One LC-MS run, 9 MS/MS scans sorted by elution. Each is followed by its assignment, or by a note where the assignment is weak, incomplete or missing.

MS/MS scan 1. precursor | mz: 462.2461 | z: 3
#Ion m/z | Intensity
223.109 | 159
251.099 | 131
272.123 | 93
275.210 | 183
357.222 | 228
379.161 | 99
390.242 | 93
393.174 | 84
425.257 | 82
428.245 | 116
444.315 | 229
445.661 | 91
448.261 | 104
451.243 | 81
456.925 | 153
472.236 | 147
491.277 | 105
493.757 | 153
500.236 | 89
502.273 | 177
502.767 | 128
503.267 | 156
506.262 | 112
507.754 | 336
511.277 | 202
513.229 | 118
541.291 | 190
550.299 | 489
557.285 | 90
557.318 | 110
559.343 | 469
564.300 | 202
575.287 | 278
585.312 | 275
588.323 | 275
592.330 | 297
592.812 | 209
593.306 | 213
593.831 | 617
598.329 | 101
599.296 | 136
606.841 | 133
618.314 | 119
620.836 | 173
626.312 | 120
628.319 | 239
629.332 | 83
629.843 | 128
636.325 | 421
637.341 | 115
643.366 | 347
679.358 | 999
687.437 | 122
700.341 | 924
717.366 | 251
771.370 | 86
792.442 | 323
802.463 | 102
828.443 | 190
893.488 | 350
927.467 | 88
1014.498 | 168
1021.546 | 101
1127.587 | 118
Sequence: ISYQTLSTTDKK - high, 99%
Peak identities: y2+ 275.210; SYQ internal 379.161; YQT internal 393.174; y4+ 491.277; y9-H2O++ 502.273; y9-NH3++ 502.767; y9-NH3++ isotope 503.267; YQTL internal 506.262; y9++ 511.277; b5-H2O+ 575.287; y5+ 592.330; y10++ 592.812; y11++ 636.325; y6+ 679.358; y7+ 792.442; y8+ 893.488; y9+ 1021.546
Looks chimeric with: TVRPMDKDAILK (3+, m/z 462.93): b3+ 357.222; y4+ 444.315; y5+ 559.343; b5+ 585.312; y6+ 687.437; b6+ 700.341; y7+ 802.463; b9+ 1014.498; b10+ 1127.587

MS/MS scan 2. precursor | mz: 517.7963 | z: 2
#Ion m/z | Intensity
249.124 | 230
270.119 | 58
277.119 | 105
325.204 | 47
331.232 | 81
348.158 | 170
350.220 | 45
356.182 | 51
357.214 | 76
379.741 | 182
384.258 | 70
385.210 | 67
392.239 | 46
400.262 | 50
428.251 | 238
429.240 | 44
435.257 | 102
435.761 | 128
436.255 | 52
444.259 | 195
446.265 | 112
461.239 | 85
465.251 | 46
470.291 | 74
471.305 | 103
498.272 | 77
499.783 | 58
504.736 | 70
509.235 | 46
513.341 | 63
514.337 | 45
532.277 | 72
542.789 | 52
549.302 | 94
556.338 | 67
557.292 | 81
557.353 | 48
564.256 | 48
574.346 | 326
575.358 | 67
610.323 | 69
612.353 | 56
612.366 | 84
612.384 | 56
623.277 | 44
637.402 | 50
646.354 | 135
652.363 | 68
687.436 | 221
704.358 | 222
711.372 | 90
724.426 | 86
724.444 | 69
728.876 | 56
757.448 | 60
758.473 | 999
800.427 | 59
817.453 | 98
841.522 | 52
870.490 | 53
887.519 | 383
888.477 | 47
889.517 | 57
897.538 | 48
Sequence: FEALKDLAK - high, 99%
Peak identities: a2+ 249.124; b2+ 277.119; y3+ 331.232; b3+ 348.158; LKD internal 357.214; y7++ 379.741; y4-H2O+ 428.251; y4-NH3+ 429.240; y8-H2O++ 435.257; y8++ 444.259; y4+ 446.265; b4+ 461.239; y5-H2O+ 556.338; y5+ 574.346; y6+ 687.436; b6+ 704.358; y7+ 758.473; b7-NH3+ 800.427; b7+ 817.453; y8-NH3+ 870.490; y8+ 887.519; b8+ 888.477

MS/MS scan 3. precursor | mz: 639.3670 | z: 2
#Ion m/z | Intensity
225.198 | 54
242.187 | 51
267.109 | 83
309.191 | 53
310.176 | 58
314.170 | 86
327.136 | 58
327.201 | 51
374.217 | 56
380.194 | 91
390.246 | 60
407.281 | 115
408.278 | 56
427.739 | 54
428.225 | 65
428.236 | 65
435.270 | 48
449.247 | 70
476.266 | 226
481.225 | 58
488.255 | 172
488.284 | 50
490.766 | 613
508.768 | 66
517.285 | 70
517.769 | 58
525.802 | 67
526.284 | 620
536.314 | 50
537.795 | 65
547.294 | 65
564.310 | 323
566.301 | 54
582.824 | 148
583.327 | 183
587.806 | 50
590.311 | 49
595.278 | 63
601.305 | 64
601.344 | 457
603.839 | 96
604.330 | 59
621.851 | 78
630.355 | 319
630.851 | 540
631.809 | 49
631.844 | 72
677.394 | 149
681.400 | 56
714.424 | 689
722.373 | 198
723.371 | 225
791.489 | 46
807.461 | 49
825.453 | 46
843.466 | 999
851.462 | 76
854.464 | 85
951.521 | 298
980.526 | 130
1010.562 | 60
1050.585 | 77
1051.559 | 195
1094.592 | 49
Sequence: LLAHEILNAAGR - high, 99%
Peak identities: HE internal 267.109; y4+ 374.217; HEI internal 380.194; b4+ 435.270; y5+ 488.255; b9++ 488.284; y9++ 490.766; y10-H2O++ 517.285; y10-NH3++ 517.769; y10++ 526.284; a5+ 536.314; b5+ 564.310; y11++ 582.824; y11++ isotope 583.327; y6+ 601.344; parent-H2O++ 630.355; parent-NH3++ 630.851; b6+ 677.394; y7+ 714.424; y8-H2O+ 825.453; y8+ 843.466; y9+ 980.526; y10+ 1051.559

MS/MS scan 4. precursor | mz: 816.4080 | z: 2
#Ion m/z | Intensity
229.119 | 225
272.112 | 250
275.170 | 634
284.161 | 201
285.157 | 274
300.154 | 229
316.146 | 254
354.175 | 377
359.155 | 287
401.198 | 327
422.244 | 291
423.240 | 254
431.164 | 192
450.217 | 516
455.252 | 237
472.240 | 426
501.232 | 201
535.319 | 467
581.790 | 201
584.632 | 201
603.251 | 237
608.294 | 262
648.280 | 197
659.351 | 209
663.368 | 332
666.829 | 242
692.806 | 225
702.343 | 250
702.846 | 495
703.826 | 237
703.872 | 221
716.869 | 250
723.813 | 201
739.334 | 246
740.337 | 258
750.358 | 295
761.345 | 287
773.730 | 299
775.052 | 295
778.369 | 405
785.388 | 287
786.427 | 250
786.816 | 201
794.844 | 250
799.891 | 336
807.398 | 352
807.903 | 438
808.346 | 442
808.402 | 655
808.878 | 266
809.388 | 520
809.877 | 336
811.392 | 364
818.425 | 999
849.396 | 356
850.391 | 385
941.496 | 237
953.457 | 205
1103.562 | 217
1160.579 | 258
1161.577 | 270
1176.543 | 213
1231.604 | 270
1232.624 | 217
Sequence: LDATAGYNYQLFQK - high, 99%
Peak identities: b2+ 229.119; y2+ 275.170; b3+ 300.154; DATA internal 359.155; b4+ 401.198; y3+ 422.244; b5+ 472.240; y4+ 535.319; y11++ 666.829; y12++ 702.343; parent-H2O++ 807.398; parent-NH3++ 807.903; parent-NH3++ isotope 808.402; y8+ 1103.562; y9+ 1160.579; y9+ isotope 1161.577; y10+ 1231.604

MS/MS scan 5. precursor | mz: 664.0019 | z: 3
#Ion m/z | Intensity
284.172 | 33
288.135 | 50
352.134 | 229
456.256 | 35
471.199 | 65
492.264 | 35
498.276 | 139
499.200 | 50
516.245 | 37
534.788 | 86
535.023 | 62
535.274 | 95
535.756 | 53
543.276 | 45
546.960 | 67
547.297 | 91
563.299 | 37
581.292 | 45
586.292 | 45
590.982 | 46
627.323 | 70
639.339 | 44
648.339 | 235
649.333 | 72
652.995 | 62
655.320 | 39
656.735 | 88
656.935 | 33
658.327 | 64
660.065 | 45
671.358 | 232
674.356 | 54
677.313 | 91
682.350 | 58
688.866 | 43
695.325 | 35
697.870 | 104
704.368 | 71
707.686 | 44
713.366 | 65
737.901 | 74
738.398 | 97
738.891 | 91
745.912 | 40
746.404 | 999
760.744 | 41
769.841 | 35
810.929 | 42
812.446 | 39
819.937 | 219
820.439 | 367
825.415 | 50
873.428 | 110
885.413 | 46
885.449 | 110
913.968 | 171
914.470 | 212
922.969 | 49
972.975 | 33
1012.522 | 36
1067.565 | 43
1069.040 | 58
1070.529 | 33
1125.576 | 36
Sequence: YGMFPVGLGNHLTFTAHK - high, 99%
Peak identities: y2+ 284.172; b3+ 352.134; y4+ 456.256; b4+ 499.200; y9++ 534.788; y15+++ 546.960; y15+++ isotope 547.297; y10++ 563.299; y5-NH3+ 586.292; y12-H2O++ 639.339; y12++ 648.339; parent-NH3+++ 658.327; b6-H2O+ 677.313; y13-H2O++ 688.866; b6+ 695.325; y13++ 697.870; y6+ 704.368; y14-NH3++ 737.901; y14-NH3++ isotope 738.398; y14++ 746.404; y15-H2O++ 810.929; y15++ 819.937; y15++ isotope 820.439; y16++ 885.449; y17++ 913.968; y17++ isotope 914.470; y10+ 1125.576

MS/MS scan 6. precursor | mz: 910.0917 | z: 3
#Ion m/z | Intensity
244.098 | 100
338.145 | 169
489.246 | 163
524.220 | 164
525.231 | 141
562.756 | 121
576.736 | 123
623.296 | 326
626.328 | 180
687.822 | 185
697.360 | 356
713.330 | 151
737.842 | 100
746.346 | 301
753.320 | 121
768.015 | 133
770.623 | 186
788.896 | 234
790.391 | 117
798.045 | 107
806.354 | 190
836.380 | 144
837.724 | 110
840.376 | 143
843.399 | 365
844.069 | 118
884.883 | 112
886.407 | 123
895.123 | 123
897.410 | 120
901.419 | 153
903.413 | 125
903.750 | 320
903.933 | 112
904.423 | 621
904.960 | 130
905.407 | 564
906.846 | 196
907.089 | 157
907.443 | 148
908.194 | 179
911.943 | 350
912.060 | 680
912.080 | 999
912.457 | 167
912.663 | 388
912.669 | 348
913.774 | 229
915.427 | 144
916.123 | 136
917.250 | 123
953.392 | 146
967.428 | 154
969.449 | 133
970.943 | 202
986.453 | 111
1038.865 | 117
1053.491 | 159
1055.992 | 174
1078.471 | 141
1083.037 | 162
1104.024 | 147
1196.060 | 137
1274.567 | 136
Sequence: AEHWVGINC(cam)GIMDQFSSVHGIENK - medium, 75% / AEHWVGINC(cam)GIMDQFSSVHGLENK - very low, 15%
Peak identities (top candidate): b3+ 338.145; b4+ 524.220; b9-H2O++ 525.231; b10++ 562.756; b5+ 623.296; y6+ 697.360; y13-NH3++ 737.842; y13++ 746.346; b14++ 806.354; y22+++ 843.399; y23+++ 886.407; parent-NH3+++ 904.423; b8+ 907.443; y19++ 1053.491; y21++ 1196.060

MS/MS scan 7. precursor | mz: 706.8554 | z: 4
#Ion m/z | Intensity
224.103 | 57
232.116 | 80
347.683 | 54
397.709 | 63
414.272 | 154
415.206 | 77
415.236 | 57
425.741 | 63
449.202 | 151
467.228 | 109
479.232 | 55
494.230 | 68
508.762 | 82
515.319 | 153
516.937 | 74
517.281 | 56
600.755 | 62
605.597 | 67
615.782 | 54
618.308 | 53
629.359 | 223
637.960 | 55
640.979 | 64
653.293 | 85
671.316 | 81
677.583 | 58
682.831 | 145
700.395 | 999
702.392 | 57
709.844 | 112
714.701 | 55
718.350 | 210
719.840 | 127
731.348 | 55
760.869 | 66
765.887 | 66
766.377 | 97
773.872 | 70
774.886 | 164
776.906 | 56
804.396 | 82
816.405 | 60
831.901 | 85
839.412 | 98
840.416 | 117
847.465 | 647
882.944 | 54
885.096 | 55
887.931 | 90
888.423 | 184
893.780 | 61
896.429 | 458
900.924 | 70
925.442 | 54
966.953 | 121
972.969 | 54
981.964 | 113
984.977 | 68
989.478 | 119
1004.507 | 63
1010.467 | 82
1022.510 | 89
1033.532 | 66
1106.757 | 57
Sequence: GPTASAGQLGATHSQALENWFANTPGLK - fairly high, 90%
Peak identities: y4+ 414.272; y8-H2O++ 415.236; b6-H2O+ 467.228; y9-NH3++ 508.762; y5+ 515.319; y9++ 517.281; y6+ 629.359; b8-NH3+ 653.293; b15++ 682.831; y7+ 700.395; b16-NH3++ 709.844; b16++ 718.350; b17-H2O++ 765.887; b9-NH3+ 766.377; b17++ 774.886; y23+++ 804.396; b18++ 839.412; b10+ 840.416; y8+ 847.465; b19-NH3++ 887.931; b19++ 896.429; b20++ 989.478; y9+ 1033.532

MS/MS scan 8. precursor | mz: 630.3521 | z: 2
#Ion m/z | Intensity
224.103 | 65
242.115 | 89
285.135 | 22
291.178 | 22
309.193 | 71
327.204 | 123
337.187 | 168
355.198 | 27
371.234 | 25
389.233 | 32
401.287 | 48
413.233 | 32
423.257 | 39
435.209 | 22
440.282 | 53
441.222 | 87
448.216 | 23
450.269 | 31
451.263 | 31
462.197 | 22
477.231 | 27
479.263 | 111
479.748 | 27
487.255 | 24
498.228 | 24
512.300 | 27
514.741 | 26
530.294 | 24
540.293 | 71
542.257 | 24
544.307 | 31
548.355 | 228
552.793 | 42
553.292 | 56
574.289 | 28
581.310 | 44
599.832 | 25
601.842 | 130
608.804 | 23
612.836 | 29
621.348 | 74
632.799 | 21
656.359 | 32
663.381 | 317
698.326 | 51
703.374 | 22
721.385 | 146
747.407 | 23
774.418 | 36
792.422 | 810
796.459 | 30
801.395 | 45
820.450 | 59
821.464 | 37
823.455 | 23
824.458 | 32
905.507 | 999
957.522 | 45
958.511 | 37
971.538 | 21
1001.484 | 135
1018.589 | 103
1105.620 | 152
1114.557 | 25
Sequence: GPSLLEDFILR - high, 99%
Peak identities: b3-H2O+ 224.103; b3+ 242.115; a4+ 327.204; b4-H2O+ 337.187; b4+ 355.198; y3+ 401.287; b5-H2O+ 450.269; y9-H2O++ 544.307; y4+ 548.355; y10++ 601.842; parent-H2O++ 621.348; y5+ 663.381; y6-H2O+ 774.418; y6+ 792.422; y7+ 905.507; y8+ 1018.589; y9+ 1105.620

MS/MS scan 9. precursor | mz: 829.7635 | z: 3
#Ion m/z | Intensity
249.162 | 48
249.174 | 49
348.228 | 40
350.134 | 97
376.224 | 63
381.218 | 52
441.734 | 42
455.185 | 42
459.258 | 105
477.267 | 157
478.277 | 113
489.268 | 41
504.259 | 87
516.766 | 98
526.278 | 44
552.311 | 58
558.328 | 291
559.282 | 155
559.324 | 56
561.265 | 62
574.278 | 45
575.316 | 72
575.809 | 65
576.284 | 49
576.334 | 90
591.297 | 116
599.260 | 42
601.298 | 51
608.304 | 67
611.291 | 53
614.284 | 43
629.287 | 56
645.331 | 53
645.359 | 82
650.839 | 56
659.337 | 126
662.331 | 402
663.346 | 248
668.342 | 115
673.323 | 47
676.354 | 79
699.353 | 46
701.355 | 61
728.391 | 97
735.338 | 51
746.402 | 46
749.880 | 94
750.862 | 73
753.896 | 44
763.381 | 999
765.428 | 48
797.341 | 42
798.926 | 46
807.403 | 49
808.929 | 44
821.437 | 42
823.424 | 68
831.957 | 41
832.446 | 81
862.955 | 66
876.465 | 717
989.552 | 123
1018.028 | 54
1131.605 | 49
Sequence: YIVTVSTGATGVADYLLTADDITK - fairly high, 90%
Peak identities: a2+ 249.162; a3+ 348.228; ADY internal 350.134; b3+ 376.224; b4-H2O+ 459.258; b4+ 477.267; b5-H2O+ 558.328; y5-NH3+ 574.278; b5+ 576.334; y5+ 591.297; b6-H2O+ 645.359; y6+ 662.331; b7-H2O+ 746.402; y7+ 763.381; b8+ 821.437; y8+ 876.465; y9+ 989.552; b12-H2O+ 1131.605

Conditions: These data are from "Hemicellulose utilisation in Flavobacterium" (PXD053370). The origin of the sample is Flavobacterium sp. F52. Whole-cell proteomics of Flavobacterium strains grown on xyloglucan versus glucose as sole carbon source to identify the machinery for xyloglucan utilisation. Triplicate cultures were compared by label-free quantification, revealing an induced polysaccharide utilisation locus (XyGUL). Conditions of this sample: strain: DSM2064 (UW101); material: whole cells; medium: minimal A medium with xyloglucan. Enzyme: trypsin. MS used: Orbitrap Fusion.